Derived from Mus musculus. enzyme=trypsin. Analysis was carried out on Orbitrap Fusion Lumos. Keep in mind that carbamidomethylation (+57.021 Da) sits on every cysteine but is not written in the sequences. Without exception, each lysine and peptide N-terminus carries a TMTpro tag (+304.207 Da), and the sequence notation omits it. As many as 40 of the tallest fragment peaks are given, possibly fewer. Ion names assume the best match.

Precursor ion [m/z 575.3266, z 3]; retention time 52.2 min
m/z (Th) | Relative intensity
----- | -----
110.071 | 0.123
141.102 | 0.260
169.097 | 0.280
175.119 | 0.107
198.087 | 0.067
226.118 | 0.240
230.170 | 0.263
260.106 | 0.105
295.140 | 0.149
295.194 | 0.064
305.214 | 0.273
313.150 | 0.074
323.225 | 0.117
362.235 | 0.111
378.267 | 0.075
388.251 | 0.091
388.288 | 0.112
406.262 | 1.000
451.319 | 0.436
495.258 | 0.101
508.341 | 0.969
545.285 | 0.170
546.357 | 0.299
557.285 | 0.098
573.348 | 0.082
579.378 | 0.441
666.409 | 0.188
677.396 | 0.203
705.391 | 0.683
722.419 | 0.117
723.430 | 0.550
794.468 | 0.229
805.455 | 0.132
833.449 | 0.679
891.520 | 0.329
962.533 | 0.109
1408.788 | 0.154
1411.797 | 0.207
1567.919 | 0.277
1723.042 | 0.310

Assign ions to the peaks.
451.319 (y1), 508.341 (y2), 579.378 (y3), 666.409 (y4), 723.430 (y5), 794.468 (y6), 891.520 (y7), 406.262 (b1), 705.391 (b4), 833.449 (b5), 378.267 (a1), 546.357 (a3), 677.396 (a4), 805.455 (a5), 141.102 (internal PA-CO), 169.097 (internal PA), 226.118 (internal QP), 260.106 (internal MQ), 313.150 (internal PAGS), 305.214 (cleaved tag)

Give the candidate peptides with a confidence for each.
TPAMQPAGSAGK
Assignment confidence: 99%